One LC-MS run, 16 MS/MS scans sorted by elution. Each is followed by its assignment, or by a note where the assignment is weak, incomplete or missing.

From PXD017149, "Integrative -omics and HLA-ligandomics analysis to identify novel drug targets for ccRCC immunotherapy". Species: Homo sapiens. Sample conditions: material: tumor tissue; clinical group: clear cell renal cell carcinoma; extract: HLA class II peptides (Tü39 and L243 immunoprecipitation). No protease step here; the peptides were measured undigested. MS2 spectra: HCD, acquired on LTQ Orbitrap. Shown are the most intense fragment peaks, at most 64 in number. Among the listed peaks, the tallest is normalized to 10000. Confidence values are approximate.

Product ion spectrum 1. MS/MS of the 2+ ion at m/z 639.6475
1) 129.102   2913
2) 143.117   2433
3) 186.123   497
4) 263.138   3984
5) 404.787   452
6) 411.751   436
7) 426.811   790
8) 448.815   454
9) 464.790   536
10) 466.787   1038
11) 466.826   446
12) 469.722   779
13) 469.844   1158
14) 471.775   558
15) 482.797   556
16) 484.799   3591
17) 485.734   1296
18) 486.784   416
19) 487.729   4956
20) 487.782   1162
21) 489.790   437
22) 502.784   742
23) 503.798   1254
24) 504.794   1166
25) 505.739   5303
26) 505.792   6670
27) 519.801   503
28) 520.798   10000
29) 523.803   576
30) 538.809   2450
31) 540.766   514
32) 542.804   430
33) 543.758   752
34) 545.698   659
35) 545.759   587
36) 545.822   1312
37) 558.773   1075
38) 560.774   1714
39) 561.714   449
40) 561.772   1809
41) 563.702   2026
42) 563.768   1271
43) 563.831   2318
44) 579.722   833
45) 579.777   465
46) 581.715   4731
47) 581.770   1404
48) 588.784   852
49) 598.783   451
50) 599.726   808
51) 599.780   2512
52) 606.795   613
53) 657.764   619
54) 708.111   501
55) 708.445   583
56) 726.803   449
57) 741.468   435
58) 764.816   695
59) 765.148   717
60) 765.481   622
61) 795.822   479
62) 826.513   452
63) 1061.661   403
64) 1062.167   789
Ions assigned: nothing assigned
Best candidate: none found
Measured neutral mass: 1277.280 Da

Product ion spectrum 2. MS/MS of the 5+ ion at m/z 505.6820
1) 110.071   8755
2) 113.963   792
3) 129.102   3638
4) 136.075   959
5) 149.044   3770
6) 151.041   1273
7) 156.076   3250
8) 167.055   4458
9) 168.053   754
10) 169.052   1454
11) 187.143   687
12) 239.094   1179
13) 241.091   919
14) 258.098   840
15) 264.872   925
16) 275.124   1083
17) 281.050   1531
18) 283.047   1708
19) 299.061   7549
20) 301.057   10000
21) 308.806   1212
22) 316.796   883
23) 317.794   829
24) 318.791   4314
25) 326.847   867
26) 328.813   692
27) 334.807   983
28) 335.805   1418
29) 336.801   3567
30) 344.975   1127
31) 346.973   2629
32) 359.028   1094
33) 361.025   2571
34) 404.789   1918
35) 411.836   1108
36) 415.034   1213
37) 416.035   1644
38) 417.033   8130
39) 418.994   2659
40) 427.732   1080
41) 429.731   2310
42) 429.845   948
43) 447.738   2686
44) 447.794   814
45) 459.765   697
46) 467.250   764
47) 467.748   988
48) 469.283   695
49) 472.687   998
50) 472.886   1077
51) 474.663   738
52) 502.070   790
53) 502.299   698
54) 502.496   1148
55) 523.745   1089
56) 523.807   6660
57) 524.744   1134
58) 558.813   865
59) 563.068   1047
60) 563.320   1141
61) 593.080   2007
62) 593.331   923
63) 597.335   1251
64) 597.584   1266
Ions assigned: nothing assigned
Best candidate: unassigned
Measured neutral mass: 2523.374 Da

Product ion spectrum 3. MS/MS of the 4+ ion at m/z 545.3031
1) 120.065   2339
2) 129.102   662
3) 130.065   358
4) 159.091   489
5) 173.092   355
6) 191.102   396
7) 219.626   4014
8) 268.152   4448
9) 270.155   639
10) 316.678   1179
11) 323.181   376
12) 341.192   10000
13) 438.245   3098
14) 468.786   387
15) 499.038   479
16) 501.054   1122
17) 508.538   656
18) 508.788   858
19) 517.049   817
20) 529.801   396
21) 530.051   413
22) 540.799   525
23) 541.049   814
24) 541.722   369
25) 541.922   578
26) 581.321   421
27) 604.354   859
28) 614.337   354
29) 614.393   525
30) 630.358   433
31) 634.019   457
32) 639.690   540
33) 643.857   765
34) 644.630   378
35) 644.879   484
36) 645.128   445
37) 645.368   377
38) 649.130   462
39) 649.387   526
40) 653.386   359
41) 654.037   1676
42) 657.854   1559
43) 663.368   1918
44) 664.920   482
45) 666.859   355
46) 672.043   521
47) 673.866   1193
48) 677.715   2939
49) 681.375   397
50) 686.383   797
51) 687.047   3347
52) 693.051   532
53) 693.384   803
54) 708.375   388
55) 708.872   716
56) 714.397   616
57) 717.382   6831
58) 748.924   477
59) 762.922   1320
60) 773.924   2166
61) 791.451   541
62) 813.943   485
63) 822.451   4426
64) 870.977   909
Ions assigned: 673.866: y12(2+), 717.382: y13(2+) +S, 822.451: y15(2+) +IP, 870.977: y16(2+) +P, 129.102: y1-H2O, 708.375: y13-H2O(2+), 708.872: y13-NH3(2+), 813.943: y15-NH3(2+), 630.358: b7-H2O, 714.397: b14-H2O(2+), 540.799: parent-H2O(4+), 541.049: parent-H2O(4+) iso1
Best candidate: VPGPSPIPSVTEKRLSSGQNK
Posterior probability: 90%
Modifications: none
Calculated monoisotopic mass: 2177.1804 Da
Measured neutral mass: 2177.183 Da

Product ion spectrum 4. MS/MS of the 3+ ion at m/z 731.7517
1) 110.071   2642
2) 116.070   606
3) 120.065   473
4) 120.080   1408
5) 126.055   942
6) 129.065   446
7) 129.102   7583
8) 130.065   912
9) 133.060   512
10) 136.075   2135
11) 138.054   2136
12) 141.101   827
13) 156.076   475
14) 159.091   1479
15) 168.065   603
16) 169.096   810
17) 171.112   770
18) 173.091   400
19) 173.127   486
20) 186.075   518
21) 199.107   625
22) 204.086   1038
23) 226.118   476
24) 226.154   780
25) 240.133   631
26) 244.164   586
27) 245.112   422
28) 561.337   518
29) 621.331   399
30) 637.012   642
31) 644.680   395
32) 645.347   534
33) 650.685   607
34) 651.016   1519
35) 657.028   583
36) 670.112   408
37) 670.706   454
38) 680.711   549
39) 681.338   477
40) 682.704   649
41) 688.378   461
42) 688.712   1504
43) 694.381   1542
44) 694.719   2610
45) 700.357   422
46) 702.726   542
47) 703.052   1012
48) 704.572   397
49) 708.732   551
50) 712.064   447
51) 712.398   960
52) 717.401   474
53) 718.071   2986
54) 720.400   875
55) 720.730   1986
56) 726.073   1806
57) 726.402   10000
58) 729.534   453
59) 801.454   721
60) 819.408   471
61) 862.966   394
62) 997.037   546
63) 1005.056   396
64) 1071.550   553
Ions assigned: nothing assigned
Best candidate: not identified
Measured neutral mass: 2192.233 Da

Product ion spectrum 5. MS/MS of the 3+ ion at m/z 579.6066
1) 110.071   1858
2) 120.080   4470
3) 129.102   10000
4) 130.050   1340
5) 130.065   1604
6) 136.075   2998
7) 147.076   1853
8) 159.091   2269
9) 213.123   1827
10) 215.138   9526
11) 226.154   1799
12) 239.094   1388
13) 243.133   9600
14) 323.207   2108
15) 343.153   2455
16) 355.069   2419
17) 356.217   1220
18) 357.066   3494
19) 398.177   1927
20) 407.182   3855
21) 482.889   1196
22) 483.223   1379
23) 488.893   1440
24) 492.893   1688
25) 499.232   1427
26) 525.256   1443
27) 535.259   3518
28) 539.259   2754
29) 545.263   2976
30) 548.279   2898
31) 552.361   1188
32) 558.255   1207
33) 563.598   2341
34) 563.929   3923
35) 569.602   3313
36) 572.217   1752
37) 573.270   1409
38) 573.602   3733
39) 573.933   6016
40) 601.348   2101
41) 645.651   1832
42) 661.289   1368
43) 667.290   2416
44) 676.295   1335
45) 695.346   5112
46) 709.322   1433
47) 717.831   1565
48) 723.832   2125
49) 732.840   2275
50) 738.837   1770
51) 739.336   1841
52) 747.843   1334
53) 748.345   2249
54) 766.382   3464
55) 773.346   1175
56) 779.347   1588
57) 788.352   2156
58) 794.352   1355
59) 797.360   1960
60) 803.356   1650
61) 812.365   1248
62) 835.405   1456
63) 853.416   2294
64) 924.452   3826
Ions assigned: nothing assigned
Best candidate: no peptide assigned
Measured neutral mass: 1735.798 Da

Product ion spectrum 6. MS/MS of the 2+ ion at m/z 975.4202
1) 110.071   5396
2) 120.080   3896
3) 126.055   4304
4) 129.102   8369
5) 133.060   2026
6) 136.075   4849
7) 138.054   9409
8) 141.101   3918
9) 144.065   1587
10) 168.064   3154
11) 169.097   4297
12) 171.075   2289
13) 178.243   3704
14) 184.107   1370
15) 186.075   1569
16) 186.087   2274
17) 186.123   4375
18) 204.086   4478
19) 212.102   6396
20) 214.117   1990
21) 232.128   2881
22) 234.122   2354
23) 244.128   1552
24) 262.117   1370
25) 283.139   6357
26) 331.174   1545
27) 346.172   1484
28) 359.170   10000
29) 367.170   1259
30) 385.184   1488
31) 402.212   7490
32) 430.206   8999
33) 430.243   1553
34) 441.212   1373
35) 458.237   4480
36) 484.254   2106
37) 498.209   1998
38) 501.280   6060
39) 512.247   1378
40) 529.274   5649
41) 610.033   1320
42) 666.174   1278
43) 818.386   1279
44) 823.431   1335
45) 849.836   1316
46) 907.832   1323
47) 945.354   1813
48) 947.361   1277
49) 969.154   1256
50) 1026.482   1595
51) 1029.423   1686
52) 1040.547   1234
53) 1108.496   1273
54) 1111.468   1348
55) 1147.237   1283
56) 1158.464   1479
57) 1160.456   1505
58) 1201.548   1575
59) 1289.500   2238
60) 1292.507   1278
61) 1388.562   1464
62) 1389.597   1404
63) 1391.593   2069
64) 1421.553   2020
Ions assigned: nothing assigned
Best candidate: no reliable match
Measured neutral mass: 1948.826 Da

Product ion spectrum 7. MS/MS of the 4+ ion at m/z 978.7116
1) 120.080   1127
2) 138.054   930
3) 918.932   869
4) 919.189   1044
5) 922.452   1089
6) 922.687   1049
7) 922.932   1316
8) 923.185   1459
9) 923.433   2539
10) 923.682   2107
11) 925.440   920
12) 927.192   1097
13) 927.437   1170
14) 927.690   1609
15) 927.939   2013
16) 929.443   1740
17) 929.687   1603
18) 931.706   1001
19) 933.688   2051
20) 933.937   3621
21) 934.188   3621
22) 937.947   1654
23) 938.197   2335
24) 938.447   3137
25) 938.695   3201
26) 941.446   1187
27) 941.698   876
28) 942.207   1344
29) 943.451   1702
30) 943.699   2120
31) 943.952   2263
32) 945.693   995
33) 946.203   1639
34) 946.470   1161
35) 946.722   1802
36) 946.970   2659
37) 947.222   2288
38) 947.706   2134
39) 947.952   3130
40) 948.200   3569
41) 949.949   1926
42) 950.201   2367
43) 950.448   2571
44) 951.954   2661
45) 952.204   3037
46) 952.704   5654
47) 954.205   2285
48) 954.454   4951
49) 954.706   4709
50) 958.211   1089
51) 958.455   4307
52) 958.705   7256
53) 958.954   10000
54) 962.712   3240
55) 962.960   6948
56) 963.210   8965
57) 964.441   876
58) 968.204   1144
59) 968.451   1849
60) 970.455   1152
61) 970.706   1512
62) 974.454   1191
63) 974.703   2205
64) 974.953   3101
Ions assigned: nothing assigned
Best candidate: none found
Measured neutral mass: 3910.817 Da

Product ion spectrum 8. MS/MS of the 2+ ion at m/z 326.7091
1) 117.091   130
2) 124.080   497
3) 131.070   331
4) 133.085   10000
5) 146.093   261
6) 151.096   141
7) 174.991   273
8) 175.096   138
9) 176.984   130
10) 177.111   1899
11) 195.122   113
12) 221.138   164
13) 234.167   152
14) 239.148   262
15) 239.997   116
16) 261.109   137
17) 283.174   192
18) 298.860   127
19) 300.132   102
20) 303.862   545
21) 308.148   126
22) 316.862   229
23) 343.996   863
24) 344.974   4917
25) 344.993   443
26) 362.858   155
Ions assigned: nothing assigned
Best candidate: unknown
Measured neutral mass: 651.404 Da

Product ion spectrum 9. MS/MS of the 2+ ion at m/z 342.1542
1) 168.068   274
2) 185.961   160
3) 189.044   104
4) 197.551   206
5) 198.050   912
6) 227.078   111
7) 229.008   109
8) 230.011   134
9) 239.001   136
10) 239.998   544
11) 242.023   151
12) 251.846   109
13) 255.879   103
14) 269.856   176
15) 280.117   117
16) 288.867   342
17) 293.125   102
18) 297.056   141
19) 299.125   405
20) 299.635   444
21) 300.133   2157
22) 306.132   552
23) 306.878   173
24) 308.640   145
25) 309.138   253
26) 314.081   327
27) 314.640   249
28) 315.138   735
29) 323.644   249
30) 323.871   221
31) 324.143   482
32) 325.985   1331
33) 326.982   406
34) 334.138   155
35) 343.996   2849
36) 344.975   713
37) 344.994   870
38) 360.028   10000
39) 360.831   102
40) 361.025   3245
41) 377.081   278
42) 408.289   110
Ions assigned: nothing assigned
Best candidate: no peptide assigned
Measured neutral mass: 682.294 Da

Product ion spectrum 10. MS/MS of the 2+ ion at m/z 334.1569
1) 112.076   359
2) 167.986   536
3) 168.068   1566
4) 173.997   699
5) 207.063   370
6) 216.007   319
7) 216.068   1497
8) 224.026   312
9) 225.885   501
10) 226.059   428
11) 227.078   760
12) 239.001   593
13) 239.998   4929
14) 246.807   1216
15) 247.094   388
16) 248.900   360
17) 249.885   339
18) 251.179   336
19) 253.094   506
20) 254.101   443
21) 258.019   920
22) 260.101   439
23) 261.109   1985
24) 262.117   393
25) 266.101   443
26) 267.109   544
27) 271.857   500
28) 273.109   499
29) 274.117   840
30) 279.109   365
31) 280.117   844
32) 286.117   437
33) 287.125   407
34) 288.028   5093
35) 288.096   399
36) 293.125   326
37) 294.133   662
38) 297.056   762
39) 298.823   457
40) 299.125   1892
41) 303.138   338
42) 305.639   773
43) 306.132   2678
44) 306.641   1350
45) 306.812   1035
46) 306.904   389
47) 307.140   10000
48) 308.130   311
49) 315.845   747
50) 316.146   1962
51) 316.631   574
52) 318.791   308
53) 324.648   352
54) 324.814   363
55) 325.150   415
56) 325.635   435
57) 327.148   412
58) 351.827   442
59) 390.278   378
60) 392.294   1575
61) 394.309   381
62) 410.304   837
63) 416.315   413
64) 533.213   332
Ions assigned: nothing assigned
Best candidate: no peptide assigned
Measured neutral mass: 666.299 Da

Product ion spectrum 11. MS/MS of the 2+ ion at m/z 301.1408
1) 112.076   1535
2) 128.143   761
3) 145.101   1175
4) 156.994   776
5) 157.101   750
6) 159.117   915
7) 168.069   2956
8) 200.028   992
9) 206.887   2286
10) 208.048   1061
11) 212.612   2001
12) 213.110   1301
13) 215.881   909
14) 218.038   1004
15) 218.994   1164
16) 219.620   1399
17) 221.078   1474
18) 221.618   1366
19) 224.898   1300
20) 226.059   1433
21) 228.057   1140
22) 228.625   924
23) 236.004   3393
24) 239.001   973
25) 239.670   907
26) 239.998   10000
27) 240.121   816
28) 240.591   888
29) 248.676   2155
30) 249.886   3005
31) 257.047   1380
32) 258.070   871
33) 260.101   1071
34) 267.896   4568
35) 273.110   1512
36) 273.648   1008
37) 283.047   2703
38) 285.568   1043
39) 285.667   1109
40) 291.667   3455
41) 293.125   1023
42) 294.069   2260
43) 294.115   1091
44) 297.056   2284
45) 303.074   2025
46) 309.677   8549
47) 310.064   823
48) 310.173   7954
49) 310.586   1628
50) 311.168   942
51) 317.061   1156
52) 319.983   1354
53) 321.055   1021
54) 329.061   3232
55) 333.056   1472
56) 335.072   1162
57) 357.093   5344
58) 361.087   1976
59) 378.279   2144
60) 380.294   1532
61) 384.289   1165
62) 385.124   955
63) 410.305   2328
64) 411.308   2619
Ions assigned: nothing assigned
Best candidate: no peptide assigned
Measured neutral mass: 600.267 Da

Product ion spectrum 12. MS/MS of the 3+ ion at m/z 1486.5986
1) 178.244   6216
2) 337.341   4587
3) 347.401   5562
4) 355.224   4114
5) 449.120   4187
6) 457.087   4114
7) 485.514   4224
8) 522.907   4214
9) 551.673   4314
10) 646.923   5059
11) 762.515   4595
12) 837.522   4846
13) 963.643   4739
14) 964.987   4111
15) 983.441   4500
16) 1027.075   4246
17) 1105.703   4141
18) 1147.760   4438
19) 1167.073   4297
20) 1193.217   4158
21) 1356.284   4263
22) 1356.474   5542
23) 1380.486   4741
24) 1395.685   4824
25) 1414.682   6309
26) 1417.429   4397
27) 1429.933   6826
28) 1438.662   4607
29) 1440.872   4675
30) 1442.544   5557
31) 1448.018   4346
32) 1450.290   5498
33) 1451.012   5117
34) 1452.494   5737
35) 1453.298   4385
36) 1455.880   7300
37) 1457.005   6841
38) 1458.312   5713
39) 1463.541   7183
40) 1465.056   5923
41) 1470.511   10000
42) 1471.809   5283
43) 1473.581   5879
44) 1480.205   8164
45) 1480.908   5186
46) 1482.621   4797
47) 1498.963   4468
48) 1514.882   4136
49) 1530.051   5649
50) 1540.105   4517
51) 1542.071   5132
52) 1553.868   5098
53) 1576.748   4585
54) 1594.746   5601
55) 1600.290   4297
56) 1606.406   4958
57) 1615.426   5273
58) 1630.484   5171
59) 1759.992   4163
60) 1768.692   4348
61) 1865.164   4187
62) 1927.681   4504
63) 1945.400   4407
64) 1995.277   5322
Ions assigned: nothing assigned
Best candidate: not identified
Measured neutral mass: 4456.774 Da

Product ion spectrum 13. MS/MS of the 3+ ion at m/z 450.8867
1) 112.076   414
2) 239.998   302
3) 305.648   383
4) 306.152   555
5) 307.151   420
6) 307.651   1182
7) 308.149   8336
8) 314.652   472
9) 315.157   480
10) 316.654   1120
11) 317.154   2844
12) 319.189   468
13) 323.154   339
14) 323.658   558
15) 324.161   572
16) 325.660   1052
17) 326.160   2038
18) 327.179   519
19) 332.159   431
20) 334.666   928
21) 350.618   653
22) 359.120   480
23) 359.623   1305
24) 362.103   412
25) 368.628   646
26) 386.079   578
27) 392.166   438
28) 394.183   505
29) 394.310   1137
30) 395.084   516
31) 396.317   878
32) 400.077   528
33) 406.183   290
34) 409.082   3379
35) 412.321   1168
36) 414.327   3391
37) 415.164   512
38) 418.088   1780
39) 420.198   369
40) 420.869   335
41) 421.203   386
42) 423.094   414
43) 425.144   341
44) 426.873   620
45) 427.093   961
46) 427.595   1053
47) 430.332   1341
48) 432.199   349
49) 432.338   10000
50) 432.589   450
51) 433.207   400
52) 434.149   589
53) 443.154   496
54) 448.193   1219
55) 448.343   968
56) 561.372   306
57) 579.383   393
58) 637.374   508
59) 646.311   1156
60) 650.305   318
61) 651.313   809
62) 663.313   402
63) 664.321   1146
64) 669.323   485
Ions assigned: nothing assigned
Best candidate: no peptide assigned
Measured neutral mass: 1349.638 Da

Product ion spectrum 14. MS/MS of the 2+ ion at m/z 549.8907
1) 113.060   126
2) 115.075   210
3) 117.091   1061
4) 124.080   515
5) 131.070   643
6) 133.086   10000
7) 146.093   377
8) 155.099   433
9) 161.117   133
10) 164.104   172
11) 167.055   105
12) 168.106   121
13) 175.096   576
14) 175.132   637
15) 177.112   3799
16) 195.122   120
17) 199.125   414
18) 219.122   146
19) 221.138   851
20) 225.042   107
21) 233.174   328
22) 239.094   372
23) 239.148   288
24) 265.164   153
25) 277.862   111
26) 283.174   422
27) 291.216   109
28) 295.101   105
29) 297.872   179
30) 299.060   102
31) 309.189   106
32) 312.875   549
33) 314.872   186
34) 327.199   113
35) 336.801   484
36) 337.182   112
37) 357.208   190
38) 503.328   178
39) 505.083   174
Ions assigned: nothing assigned
Best candidate: not identified
Measured neutral mass: 1097.767 Da

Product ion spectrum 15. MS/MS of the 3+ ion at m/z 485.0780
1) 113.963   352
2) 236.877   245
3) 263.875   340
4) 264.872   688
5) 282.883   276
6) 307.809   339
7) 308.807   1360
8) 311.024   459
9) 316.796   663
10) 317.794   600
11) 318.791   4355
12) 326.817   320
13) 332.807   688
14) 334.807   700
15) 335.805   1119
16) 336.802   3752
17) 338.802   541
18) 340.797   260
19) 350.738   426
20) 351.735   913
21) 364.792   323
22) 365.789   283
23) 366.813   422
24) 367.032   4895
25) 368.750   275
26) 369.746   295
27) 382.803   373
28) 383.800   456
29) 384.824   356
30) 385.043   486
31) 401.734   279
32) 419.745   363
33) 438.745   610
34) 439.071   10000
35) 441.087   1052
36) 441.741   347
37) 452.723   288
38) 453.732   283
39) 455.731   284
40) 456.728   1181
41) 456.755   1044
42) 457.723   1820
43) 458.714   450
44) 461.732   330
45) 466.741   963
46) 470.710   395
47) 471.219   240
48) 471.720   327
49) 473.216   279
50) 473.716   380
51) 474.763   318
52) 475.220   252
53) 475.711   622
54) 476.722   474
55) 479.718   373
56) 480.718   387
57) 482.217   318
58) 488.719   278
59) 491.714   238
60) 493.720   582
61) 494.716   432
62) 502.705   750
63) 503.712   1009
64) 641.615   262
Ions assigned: nothing assigned
Best candidate: no reliable match
Measured neutral mass: 1452.212 Da

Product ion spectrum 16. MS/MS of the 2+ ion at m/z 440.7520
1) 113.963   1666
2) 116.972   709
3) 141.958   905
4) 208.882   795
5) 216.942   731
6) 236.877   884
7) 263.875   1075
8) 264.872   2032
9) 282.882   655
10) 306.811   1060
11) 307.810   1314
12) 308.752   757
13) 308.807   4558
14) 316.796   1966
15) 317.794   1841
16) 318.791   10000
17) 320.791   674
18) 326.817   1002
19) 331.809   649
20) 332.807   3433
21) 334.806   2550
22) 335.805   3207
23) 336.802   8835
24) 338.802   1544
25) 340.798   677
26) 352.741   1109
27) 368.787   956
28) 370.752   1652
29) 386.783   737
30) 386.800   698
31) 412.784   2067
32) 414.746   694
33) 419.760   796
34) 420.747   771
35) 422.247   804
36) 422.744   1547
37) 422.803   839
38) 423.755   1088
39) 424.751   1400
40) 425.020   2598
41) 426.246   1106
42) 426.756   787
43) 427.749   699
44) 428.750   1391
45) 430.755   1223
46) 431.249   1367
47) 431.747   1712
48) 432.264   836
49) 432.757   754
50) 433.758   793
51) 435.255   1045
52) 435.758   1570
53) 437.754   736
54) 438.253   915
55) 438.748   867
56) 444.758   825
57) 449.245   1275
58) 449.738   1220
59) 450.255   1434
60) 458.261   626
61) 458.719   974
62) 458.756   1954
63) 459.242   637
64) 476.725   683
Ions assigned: nothing assigned
Best candidate: no peptide assigned
Measured neutral mass: 879.489 Da